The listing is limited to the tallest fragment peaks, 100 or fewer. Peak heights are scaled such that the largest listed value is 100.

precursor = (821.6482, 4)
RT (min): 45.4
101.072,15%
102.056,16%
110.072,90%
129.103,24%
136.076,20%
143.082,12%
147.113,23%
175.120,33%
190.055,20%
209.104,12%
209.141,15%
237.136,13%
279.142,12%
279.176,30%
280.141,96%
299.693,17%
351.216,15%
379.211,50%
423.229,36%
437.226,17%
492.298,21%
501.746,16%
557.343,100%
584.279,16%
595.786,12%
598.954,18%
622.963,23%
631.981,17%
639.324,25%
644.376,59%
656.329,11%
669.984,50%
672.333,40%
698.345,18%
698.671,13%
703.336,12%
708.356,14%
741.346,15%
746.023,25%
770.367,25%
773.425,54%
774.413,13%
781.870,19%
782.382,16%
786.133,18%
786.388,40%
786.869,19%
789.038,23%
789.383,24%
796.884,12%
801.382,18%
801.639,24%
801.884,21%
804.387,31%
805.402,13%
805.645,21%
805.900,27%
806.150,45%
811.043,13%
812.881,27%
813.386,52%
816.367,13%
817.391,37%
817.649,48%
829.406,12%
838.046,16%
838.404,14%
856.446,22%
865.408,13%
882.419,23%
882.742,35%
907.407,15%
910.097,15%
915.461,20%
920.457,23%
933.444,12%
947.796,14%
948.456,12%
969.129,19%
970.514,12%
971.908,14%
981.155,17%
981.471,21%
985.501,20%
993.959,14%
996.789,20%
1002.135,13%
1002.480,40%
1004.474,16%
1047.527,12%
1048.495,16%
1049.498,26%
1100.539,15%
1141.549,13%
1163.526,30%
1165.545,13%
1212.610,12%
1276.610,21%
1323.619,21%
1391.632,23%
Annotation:
175.12	y1
557.34	y5
279.18	y5^2+
644.38	y6
773.43	y7
920.46	y8
1049.50	y9
1163.53	y10
1276.61	y11
1391.63	y12
933.44	y16^2+
698.67	y18^3+
1141.55	y20^2+
804.39	y21^3+
882.42	y23^3+
969.13	y25^3+
1002.14	y26^3+
143.08	b2
280.14	b3
379.21	b4
492.30	b5
639.32	b6
437.23	b8^2+
1002.48	b9
501.75	b9^2+
595.79	b11^2+
1004.47	b18^2+
669.98	b18^3+
985.50	y9-CH4SO
351.22	a4
805.65	p-CH4SO^4+
817.39	p-NH3^4+
209.10	internal-AH
209.14	internal-HV-CO
237.14	internal-HV
102.06	Imm-E
110.07	Imm-H
805.90	p-CH4SO^4+ 13C
806.15	p-CH4SO^4+ 13C2
817.65	p-NH3^4+ 13C
Candidate: AAHVLM[Oxidation]PHESTVEHTHVDINEM[Oxidation]ESPLATR - 99%
Chemical formula: C138H219N41O48S2; Theoretical neutral mass: 3282.5398 Da; Share of listed intensity explained: 52%; Cleavages seen: 18 of 28; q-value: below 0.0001; Protein match: Cytosolic purine 5'-nucleotidase (NT5C2, P49902); Protein's organism: Homo sapiens; Observed mass: 3282.564 Da; Stretches of unproven order: P7-H8, S10-T11, V12-E13, H14-V17, P25-T28

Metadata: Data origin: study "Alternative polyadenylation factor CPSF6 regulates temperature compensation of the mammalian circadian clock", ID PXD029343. Species of origin: Homo sapiens. Recorded for this sample: strain: U-2 OS; material: cells. Proteins were subjected to digestion with trypsin. MS2 spectra: HCD, acquired on Q Exactive HF.